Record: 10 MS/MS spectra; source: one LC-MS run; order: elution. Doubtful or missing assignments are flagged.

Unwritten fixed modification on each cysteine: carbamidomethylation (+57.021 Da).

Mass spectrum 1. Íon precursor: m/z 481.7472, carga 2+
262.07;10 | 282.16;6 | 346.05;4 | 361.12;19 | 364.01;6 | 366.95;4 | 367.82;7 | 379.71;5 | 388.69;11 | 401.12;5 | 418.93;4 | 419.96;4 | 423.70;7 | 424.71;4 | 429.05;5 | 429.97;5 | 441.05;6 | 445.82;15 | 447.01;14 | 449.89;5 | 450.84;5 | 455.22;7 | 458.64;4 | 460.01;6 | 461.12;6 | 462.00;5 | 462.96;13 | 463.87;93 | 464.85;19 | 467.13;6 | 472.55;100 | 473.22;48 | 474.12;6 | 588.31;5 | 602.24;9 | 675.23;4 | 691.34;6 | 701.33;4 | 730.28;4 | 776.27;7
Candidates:
1. ADTSNIVSR	95%
Modified residues: none | Chemical formula: C38H67N13O16 | Calculated mass: 961.4829 Da | Mass error: -3.1 ppm | Order taken from the database: A1-D2, N5-I6, S8-R9
Peak assignments:
262.07,y2
361.12,y3
388.69,y7^2+
461.12,a5
472.55,parent-H2O^2+
588.31,y5
602.24,b6
675.23,y6
701.33,b7
776.27,y7

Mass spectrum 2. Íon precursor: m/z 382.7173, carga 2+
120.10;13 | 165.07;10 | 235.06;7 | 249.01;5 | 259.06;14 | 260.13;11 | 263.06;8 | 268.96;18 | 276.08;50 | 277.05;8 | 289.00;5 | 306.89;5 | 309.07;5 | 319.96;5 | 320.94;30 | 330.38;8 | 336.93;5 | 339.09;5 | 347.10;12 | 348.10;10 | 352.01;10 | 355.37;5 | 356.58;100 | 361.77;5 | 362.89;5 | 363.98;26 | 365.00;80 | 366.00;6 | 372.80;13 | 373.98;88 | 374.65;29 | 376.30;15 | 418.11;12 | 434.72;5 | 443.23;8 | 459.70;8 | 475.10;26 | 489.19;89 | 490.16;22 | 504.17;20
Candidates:
1. FQAAISK	60%
2. none of these	40%
Peak assignments:
259.06,b2-NH3
276.08,b2
309.07,y6^2+
347.10,b3 or y3
373.98,parent-H2O^2+
418.11,b4 or y4
489.19,y5
490.16,y5 M+1

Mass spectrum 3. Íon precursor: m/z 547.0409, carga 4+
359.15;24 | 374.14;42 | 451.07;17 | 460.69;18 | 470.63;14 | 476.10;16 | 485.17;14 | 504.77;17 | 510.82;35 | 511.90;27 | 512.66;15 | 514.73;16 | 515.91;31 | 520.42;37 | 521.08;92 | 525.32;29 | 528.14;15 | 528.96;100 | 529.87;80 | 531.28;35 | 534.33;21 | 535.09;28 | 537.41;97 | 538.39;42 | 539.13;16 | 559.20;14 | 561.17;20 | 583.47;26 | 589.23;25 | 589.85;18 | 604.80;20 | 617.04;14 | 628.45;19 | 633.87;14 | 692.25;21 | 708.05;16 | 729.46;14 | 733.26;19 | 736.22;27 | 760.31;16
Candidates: no peptide assigned

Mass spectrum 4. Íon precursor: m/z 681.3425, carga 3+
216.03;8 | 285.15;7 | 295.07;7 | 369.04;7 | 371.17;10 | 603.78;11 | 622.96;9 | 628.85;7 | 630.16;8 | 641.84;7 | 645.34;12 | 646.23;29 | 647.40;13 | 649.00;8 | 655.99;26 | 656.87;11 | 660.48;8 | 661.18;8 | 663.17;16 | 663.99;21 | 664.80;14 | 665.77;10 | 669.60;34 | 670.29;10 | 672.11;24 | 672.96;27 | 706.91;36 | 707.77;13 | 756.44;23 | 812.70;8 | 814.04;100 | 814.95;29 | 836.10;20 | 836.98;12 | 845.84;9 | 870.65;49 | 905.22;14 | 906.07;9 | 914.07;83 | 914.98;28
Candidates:
1. TNSIDVTDATGTNIVLDHR	90%
Modified residues: none | Chemical formula: C84H140N26O33 | Calculated mass: 2041.0076 Da | Mass error: -0.9 ppm | Order taken from the database: T1-N2, T7-N13, I14-R19
Peak assignments:
216.03,b2
285.15,b3-H2O
295.07,y2-NH3
630.16,b6
646.23,b13^2+
706.91,y13^2+
756.44,y14^2+
814.04,y15^2+
870.65,y16^2+
914.07,y17^2+

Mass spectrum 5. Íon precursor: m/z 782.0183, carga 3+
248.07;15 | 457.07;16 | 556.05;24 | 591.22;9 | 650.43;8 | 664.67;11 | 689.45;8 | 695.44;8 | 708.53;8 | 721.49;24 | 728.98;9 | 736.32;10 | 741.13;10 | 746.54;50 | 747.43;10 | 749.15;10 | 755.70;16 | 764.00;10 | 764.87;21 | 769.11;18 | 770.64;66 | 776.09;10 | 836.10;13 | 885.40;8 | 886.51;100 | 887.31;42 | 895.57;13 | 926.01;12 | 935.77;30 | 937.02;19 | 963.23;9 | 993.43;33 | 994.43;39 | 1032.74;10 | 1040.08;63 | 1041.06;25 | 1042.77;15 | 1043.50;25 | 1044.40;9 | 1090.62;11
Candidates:
1. QMVDVTNDILDHPCDDLDTK	99%
Modified residues: only the fixed ones | Chemical formula: C96H154N26O38S2 | Calculated mass: 2343.0359 Da | Mass error: -1.2 ppm | Order taken from the database: Q1-V3, N7-D8, L10-H12, P13-D15, D16-D18, T19-K20
Peak assignments:
248.07,y2
591.22,y5
664.67,y11^2+
721.49,y12^2+
776.09,parent-H2O^3+
836.10,y14^2+
885.40,b8-H2O
886.51,y15^2+
926.01,b16-H2O^2+
935.77,y16^2+
963.23,y8
993.43,y17^2+
1040.08,b18-H2O^2+
1090.62,b19-H2O^2+

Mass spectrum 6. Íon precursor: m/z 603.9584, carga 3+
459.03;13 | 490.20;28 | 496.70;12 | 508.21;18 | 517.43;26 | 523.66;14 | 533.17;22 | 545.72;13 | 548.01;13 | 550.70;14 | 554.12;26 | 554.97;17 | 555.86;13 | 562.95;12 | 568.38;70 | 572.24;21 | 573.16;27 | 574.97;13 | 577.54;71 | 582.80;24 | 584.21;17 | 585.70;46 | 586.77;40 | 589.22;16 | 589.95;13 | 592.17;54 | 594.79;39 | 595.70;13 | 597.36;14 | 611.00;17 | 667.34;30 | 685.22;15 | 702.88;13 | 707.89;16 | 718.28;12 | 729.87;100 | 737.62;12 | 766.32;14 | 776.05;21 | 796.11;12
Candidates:
1. EMDTLIEVFCSPGRR	60%
2. none of these	40%
Peak assignments:
572.24,y5 or b5-H2O
611.00,y10^2+ or b10-H2O^2+
667.34,y11^2+

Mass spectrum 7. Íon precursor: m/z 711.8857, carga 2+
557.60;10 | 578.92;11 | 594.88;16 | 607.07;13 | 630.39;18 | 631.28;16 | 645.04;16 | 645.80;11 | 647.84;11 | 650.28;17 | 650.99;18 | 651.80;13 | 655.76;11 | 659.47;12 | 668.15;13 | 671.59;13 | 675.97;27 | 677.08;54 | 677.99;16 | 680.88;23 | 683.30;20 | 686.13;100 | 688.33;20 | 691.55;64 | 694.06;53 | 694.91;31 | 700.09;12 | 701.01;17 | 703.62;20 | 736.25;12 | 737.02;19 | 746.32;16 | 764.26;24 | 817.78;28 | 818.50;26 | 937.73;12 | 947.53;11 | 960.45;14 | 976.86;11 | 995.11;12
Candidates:
1. GLYILVSGLCEAK	20%
2. LHRAQASQEARR	10%
3. none of these	70%
The evidence is split between these peptides.
Peak assignments under the best match:
677.08,y6
677.99,y6 M+1
746.32,b7
764.26,y7

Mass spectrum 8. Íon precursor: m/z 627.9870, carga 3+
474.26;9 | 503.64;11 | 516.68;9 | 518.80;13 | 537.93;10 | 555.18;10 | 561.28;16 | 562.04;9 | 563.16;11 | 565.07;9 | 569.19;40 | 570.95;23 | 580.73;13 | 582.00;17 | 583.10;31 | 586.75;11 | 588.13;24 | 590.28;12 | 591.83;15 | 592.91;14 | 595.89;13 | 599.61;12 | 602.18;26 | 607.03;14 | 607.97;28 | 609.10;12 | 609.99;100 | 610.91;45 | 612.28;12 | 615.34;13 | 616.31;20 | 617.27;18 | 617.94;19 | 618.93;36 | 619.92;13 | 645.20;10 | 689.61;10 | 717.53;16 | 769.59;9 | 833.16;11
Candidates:
1. EPYSQSFVVVTGWGAVR	45%
2. none of these	55%
Peak assignments:
569.19,b10^2+
595.89,y11^2+
645.20,y6
769.59,b14^2+

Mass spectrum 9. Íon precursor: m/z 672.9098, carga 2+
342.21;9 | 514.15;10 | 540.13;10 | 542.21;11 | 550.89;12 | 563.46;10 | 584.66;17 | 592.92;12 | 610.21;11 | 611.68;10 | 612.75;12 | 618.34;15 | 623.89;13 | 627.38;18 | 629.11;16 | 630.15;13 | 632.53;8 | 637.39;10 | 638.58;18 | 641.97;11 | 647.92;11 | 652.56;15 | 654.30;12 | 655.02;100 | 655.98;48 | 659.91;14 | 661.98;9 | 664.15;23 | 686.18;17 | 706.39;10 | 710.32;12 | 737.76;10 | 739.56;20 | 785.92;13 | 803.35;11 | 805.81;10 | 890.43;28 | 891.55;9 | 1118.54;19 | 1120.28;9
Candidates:
1. LLDISPYVVVVK	80%
2. none of these	20%
Peak assignments:
342.21,b3
514.15,a5
542.21,b5
664.15,parent-H2O^2+
706.39,y6
803.35,y7
890.43,y8
891.55,y8 M+1
1118.54,y10

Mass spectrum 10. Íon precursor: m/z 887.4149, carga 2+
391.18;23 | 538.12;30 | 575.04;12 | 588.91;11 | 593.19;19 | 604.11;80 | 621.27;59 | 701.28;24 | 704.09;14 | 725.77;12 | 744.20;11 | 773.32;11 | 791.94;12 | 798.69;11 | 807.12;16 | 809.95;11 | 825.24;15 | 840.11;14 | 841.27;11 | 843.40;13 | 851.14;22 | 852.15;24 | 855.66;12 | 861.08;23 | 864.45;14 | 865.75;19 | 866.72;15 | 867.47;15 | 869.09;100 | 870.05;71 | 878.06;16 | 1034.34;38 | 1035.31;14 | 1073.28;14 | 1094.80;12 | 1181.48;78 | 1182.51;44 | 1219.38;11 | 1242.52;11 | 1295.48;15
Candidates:
1. YDSNLFFWYFPFK	50%
2. none of these	50%
Peak assignments:
391.18,y3
538.12,y4
593.19,b5
701.28,y5
1034.34,y7
1035.31,y7 M+1
1073.28,b8
1181.48,y8
1182.51,y8 M+1
1219.38,b9-NH3

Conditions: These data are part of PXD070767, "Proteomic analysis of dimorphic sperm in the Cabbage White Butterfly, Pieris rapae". Taxon: Pieris rapae rapae. Sperm from ejaculatory duct separated by panning in PBS with protease inhibitor, pelleted; tryptic peptides on 50 cm PepMap C18, 240 min gradient, Orbitrap Fusion Lumos DDA positive mode, CID MS2; label-free quantification in Proteome Discoverer 2.4. Recorded for this sample: health: wild-caught adult male. Protease: trypsin. Instrument = Orbitrap Fusion Lumos; fragmentation = CID. Low-resolution MS/MS; allow 0.5 m/z on fragment masses.